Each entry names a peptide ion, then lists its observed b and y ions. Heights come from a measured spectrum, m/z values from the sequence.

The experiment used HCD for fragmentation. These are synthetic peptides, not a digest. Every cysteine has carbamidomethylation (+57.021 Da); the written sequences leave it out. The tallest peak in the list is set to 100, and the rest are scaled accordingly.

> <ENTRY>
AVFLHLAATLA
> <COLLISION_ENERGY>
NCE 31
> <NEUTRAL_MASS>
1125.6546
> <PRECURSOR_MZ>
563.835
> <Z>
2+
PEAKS
[171.113,45] <b2>,[203.139,93] <y2>,[304.187,7] <y3>,[318.181,14] <b3>
[376.726,5] <b7++>,[412.245,5] <b8++>,[431.265,5] <b4>,[462.769,12] <b9++>
[568.324,41] <b5>,[681.408,77] <b6>,[752.445,80] <b7>,[823.482,89] <b8>
[924.530,100] <b9>,[956.556,9] <y9>

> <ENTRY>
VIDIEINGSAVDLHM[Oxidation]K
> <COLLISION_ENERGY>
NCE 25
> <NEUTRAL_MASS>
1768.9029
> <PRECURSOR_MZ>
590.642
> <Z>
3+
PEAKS
[213.160,23] <b2>,[294.148,2] <y2>,[328.187,11] <b3>,[431.207,2] <y3>
[441.271,2] <b4>,[487.242,1] <y9++>,[544.264,4] <y10++>,[570.313,2] <b5>
[600.806,12] <y11++>,[659.318,5] <y5>,[665.327,22] <y12++>,[721.869,15] <y13++>
[758.387,4] <y6>,[779.383,100] <y14++>,[829.424,3] <y7>,[835.925,11] <y15++>
[916.456,2] <y8>,[973.477,5] <y9>,[1087.520,8] <y10>,[1200.604,2] <y11>

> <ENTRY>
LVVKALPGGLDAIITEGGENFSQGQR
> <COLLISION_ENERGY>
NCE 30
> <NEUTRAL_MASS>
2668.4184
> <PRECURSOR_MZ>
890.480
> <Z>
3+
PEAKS
[175.119,20] <y1>,[213.160,26] <b2>,[303.178,5] <y2>,[312.228,5] <b3>
[360.199,37] <y3>,[418.274,5] <b9++>,[440.323,3] <b4>,[474.816,5] <b10++>
[488.258,16] <y4>,[511.360,20] <b5>,[532.329,67] <b11++>,[567.848,36] <b12++>
[575.290,38] <y5>,[624.444,64] <b6>,[655.292,2] <y12++>,[711.834,2] <y13++>
[722.358,16] <y6>,[731.456,3] <b15++>,[778.519,5] <b8>,[835.540,15] <b9>
[836.401,30] <y7>,[948.624,9] <b10>,[965.444,15] <y8>,[1022.465,33] <y9>
[1063.651,11] <b11>,[1079.486,100] <y10>,[1134.688,56] <b12>,[1208.529,36] <y11>
[1247.772,23] <b13>,[1309.577,66] <y12>,[1360.856,7] <b14>,[1422.661,26] <y13>